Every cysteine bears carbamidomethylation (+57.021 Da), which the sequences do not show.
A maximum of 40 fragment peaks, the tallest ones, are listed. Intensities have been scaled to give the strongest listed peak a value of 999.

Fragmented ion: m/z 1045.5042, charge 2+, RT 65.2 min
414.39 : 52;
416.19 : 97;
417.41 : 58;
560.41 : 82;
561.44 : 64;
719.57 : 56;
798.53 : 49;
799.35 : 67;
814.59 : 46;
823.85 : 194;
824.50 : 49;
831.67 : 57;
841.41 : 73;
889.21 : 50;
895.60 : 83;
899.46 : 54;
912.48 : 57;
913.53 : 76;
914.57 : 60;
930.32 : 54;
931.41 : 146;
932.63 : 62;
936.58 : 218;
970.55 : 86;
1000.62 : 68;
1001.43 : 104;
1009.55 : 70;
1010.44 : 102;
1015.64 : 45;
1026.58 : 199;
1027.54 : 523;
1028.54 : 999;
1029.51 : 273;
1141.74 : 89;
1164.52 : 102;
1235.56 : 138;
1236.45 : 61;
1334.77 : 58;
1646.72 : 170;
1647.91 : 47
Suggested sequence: VDAASPSQVADLGCGTGDLTR, probability 90%
Modifications: only the fixed ones; Molecular formula: C84H140N26O34S; Theoretical neutral mass: 2088.9746 Da; Precursor mass error: +9.2 ppm; Backbone bonds with an ion: 6 of 20; Species: Myxococcus xanthus
Annotation:
  936.58 y9
  823.85 y16(2+)
  1646.72 y16
  1235.56 y12
  1164.52 y11
  416.19 a5
  1236.45 y12 iso1
  1334.77 y13
  719.57 y7
  1647.91 y16 iso1

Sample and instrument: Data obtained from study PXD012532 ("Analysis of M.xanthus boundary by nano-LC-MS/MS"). The biological source of the sample is Myxococcus xanthus DK 1622. Experimental condition: strain: DK1622; material: colony cells from interaction zone; medium: CTT agar (1.5%); pairing: wild type with wild type (non-boundary); genotype: wild type. Digestion protease: trypsin. Fragment spectra were generated by CID and measured on LTQ Orbitrap Velos. Fragments were measured at unit resolution, so match them within 0.5 m/z.